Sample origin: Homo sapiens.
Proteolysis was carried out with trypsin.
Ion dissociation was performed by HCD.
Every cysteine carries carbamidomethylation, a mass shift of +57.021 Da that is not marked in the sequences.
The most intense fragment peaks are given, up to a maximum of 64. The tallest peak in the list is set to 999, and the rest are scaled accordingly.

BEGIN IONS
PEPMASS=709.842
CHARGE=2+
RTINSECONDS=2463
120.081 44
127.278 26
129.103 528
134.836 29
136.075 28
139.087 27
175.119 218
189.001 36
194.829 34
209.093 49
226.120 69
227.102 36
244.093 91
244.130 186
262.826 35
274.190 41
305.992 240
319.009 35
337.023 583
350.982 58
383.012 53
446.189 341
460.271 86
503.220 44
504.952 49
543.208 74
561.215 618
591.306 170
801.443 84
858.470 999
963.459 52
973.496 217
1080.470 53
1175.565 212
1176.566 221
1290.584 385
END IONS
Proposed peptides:
1. KDSDDGPIMWVR (0.99)
Formula: C61H95N17O20S; Matched intensity: 65%; Backbone bonds with an ion: 9 of 11; Protein: Lysine-specific demethylase RSBN1L (RSBN1L, Q6PCB5); Residues: 511-522; Observed mass: 1417.669 Da; Order not shown by the fragments: S3-D4, P7-I8
Peak identities: 175.119 (y1), 226.120 (b2-H2O), 227.102 (b2-NH3), 244.130 (b2), 274.190 (y2), 446.189 (b4), 460.271 (y3), 543.208 (b5-H2O), 561.215 (b5), 591.306 (y4), 801.443 (y6), 858.470 (y7), 973.496 (y8), 1175.565 (y10), 1176.566 (y10 isotope), 1290.584 (y11)